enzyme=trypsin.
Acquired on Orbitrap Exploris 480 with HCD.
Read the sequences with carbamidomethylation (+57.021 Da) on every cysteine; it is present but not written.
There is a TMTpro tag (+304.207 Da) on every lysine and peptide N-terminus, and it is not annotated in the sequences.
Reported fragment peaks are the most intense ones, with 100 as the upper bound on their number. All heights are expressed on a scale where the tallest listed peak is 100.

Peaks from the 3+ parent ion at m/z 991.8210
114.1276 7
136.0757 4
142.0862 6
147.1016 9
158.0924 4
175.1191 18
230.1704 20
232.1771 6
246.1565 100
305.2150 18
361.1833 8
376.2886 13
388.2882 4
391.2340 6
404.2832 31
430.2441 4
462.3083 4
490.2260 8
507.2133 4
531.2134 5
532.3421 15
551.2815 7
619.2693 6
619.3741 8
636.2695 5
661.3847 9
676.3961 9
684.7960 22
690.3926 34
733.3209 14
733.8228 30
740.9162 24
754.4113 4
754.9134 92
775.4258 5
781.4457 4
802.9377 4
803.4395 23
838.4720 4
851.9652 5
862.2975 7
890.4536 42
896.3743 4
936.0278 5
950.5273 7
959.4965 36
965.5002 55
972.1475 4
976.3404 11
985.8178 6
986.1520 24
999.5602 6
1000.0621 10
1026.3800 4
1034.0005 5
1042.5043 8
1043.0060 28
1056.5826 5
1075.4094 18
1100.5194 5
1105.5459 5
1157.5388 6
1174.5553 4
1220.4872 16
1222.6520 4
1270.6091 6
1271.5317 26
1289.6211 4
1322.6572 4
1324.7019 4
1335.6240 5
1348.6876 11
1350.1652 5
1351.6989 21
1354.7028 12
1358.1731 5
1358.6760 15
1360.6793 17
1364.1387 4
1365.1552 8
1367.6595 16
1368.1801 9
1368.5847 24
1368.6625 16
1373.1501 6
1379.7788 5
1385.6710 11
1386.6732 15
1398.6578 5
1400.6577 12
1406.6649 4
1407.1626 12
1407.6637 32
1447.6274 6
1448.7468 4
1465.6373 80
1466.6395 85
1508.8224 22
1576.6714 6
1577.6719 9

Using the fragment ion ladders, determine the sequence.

The 3+ precursor ion, m/z 991.8210, has neutral mass 2972.441 Da.

y series read C-terminus first; origin at water plus a proton (19.018):
y1 175.1191: +156.1013 = R
y2 246.1565: +71.0374 = A
y3 361.1833: +115.0268 = D
y4 490.2260: +129.0427 = E
y5 619.2693: +129.0433 = E
y6 862.2975: +243.0282 = Y(+79.97)
y7 976.3404: +114.0429 = N
y8 1075.4094: +99.0690 = V
y10 1271.5317: +196.1223 = a gap that fits P + V (order open)
y11 1368.5847: +97.0530 = P
y12 1465.6373: +97.0526 = P
From the last y ion to the intact peptide (MH+): 1507.81 = a gap, not read here

b series, read from the N-terminus, starting from a proton (1.007):
b1 404.2832: +403.2759 = V with the terminal +304.21
b2 532.3421: +128.0589 = Q
b3 661.3847: +129.0426 = E
b4 775.4258: +114.0411 = N
b5 890.4536: +115.0278 = D
b7 1379.7788: +489.3252 = a gap that fits G + K(+304.21) (order open)
b8 1508.8224: +129.0436 = E

Partial sequence: VQEND(489.3252 Da)EPP(196.1223 Da)VNY[+79.9663]EEDAR.

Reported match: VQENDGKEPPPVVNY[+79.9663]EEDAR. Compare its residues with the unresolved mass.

489.3252: GK[+304.2071], 489.324 by calculation
196.1223: PV, 196.121 by calculation
Peptide mass: 2972.441 Da (calculated).

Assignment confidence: firm, 99%
Ion assignments:
246.1565	y2
754.9134	b8(2+)
1466.6395	y12 isotope
1465.6373	y12
890.4536	b5
690.3926	b7(2+)
404.2832	b1
1271.5317	y10
986.1520	precursor-NH3(3+)
1368.5847	y11
803.4395	b9(2+)
1508.8224	b8
684.7960	y11(2+)
305.2150	whole tag
1075.4094	y8
175.1191	y1
532.3421	b2
733.3209	y12(2+)
376.2886	a1
976.3404	y7
1000.0621	b13(2+) isotope
1577.6719	y13-H2O isotope
661.3847	b3
361.1833	y3
1042.5043	y15(2+)
619.3741	int(GKE)
490.2260	y4
862.2975	y6
619.2693	y5
1576.6714	y13-H2O
391.2340	int(PPPV)
1447.6274	y12-H2O
985.8178	precursor-H2O(3+)
999.5602	b13(2+)
1034.0005	y15-NH3(2+)
636.2695	y10(2+)
851.9652	b10(2+)
1056.5826	b14(2+)
1379.7788	b7
775.4258	b4
158.0924	y1-NH3
136.0757	immonium Y